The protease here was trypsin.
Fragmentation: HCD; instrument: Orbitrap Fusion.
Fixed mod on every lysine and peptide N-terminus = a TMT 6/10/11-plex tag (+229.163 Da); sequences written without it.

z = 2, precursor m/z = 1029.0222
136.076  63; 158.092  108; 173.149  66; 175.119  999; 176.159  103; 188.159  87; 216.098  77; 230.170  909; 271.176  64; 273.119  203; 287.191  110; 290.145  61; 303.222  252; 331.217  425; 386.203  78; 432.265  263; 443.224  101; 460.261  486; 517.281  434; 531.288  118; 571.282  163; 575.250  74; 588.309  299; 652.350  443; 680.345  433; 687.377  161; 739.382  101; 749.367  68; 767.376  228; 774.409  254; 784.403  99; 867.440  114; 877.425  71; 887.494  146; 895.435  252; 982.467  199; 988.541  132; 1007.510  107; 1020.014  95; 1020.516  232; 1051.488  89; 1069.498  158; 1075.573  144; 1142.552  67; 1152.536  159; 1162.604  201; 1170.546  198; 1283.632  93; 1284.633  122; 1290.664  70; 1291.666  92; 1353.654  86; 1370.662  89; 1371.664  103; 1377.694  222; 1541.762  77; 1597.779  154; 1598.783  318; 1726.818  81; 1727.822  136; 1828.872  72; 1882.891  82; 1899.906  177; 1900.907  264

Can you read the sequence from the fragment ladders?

Given a precursor m/z of 1029.0222 and a charge of 2+, the neutral mass equals 2056.030 Da.

y fragments, read from the C-terminus, starting with one water and one proton (19.018):
y1 175.119: +156.101 = R
y2 290.145: +115.026 = D
y? 531.288: +241.143 = a gap, perhaps L/I + Q
y? 588.309: +57.021 = G
y? 687.377: +99.068 = V
y? 774.409: +87.032 = S
y? 887.494: +113.085 = L/I
y? 988.541: +101.047 = T
y? 1075.573: +87.032 = S
y? 1162.604: +87.031 = S
y? 1290.664: +128.060 = Q
y? 1377.694: +87.030 = S
y? 1726.818: +349.124 = a gap, perhaps W + Y
Difference between MH+ and the last y ion: 330.22 = T with the terminal +229.16

Reading the b ions from the N-terminus, with a proton (1.007) as the start:
b1 331.217: +330.210 = T with the terminal +229.16
b2 460.261: +129.044 = E
b3 517.281: +57.020 = G
b4 680.345: +163.064 = Y
b5 767.376: +87.031 = S
b6 895.435: +128.059 = Q
b7 982.467: +87.032 = S
b8 1069.498: +87.031 = S
b9 1170.546: +101.048 = T
b10 1283.632: +113.086 = L/I
b11 1370.662: +87.030 = S
b? 1597.779: +227.117 = a gap, perhaps L/I + N, or Q + V

b 1597.779 plus y 531.288 differs from the neutral mass plus two protons by 71.02 = A
b 1597.779 plus y 290.145 differs from the neutral mass plus two protons by 170.12 = a gap, perhaps A + V, or G + L/I

Together the steps give TEGYSQSSTLSVGA(170.12 Da)DR, with each open stretch written as its mass. L stands for leucine or isoleucine, which have the same mass.

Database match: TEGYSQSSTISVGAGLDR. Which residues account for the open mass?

- GL: calculated 170.106, observed 170.12
The whole peptide comes to 2056.028 Da, against 2056.030 measured.

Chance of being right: 0.99
Annotation:
175.119: y1 +R
290.145: y2 +D
531.288: y5 +AGL
588.309: y6 +G
687.377: y7 +V
774.409: y8 +S
887.494: y9 +I
988.541: y10 +T
1075.573: y11 +S
1162.604: y12 +S
1290.664: y13 +Q
1377.694: y14 +S
1726.818: y17 +EGY
331.217: b1 +T
460.261: b2 +E
517.281: b3 +G
680.345: b4 +Y
767.376: b5 +S
895.435: b6 +Q
982.467: b7 +S
1069.498: b8 +S
1170.546: b9 +T
1283.632: b10 +I
1370.662: b11 +S
1597.779: b14 +VGA
158.092: y1-NH3
273.119: y2-NH3
386.203: y3-NH3
443.224: y4-NH3
571.282: y6-NH3
749.367: b5-H2O
877.425: b6-H2O
1051.488: b8-H2O
1152.536: b9-H2O
303.222: a1
432.265: a2
652.350: a4
739.382: a5
867.440: a6
1142.552: a9
1020.014: precursor-H2O^2
1020.516: precursor-NH3^2
216.098: internal SQ
136.076: immonium Y
230.170: cleaved tag
1284.633: b10 isotope
1291.666: y13 isotope
1371.664: b11 isotope
1727.822: y17 isotope